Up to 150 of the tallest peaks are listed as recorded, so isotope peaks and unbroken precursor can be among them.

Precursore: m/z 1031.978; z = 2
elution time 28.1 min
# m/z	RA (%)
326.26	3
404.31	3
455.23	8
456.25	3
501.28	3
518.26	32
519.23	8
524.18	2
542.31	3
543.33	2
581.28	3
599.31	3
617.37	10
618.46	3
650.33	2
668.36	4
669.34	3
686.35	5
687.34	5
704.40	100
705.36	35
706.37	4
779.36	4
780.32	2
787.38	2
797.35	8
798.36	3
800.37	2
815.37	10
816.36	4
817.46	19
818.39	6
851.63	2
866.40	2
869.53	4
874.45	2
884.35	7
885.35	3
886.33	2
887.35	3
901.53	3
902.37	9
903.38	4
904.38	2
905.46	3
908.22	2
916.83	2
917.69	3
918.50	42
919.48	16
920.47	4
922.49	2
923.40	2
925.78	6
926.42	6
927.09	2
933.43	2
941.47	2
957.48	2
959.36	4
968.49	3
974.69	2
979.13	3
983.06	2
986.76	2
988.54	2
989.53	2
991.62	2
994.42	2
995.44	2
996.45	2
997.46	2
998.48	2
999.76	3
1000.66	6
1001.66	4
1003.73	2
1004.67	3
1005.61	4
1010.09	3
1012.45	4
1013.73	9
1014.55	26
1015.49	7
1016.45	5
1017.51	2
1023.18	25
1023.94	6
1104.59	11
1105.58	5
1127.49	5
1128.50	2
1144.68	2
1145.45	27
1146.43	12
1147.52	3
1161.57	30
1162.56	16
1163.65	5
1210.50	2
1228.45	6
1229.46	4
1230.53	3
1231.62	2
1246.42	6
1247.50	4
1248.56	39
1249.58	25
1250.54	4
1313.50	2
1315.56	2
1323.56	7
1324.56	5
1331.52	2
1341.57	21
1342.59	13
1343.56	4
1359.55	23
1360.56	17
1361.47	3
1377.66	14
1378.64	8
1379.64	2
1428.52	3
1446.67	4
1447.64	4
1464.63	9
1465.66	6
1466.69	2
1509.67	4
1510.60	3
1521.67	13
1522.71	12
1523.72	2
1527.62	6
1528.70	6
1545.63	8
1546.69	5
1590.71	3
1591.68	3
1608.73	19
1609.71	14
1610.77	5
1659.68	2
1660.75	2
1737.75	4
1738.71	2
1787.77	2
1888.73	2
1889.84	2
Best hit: PDLESGSESGADTISVNQTR
Confidence: 95%
Close rivals: none in contention
Modified residues: none
Chemical formula: C82H135N25O37
Termini: one end was not made by the enzyme
Annotation: 704.40 y6 | 918.50 y8 | 1248.56 y12 | 705.36 y6 13C | 518.26 y4 | 1161.57 y11 | 1145.45 b12 | 1249.58 y12 13C | 1023.18 precursor-H2O++ | 1359.55 b14 | 1341.57 b14-H2O | 817.46 y7 | 1608.73 y16 | 1360.56 b14 13C | 919.48 y8 13C | 1162.56 y11 13C | 1609.71 y16 13C | 1377.66 y13 | 1342.59 b14-H2O 13C | 1521.67 y15 | 1522.71 y15 13C | 1146.43 b12 13C | 1104.59 y10 | 617.37 y5 | 815.37 b8 | 1464.63 y14 | 902.37 b9 | 519.23 y4 13C | 1545.63 b16 | 455.23 b4 | 797.35 b8-H2O | 1378.64 y13 13C | 884.35 b9-H2O | 1246.42 b13 | 1527.62 b16-H2O | 1465.66 y14 13C | 1528.70 b16-H2O 13C | 1228.45 b13-H2O | 818.39 y7 13C | 687.34 y6-NH3 | 1546.69 b16 13C | 1105.58 y10 13C | 1127.49 b12-H2O | 959.36 b10 | 903.38 b9 13C | 1012.45 b11-H2O | 1247.50 b13 13C | 816.36 b8 13C | 1229.46 b13-H2O 13C | 1737.75 y17 | 668.36 b7-H2O | 1428.52 b15-H2O | 326.26 b3 | 404.31 y3 | 1590.71 y16-H2O | 618.46 y5 13C | 542.31 b5 | 456.25 b4 13C | 901.53 y8-NH3 | 501.28 y4-NH3 | 941.47 b10-H2O | 1738.71 y17 13C | 524.18 b5-H2O | 874.45 a9 | 800.37 y7-NH3 | 1128.50 b12-H2O 13C | 1660.75 b17 13C | 1659.68 b17 | 1787.77 b18 | 787.38 a8

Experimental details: Experimental condition: run type: standard; material: synthetic tryptic peptide pool. The fragmentation method was CID, and the measurements were made on Orbitrap Fusion ETD. The fragment scans are low resolution (about ±0.5 m/z). Sample: chemically synthesised peptides.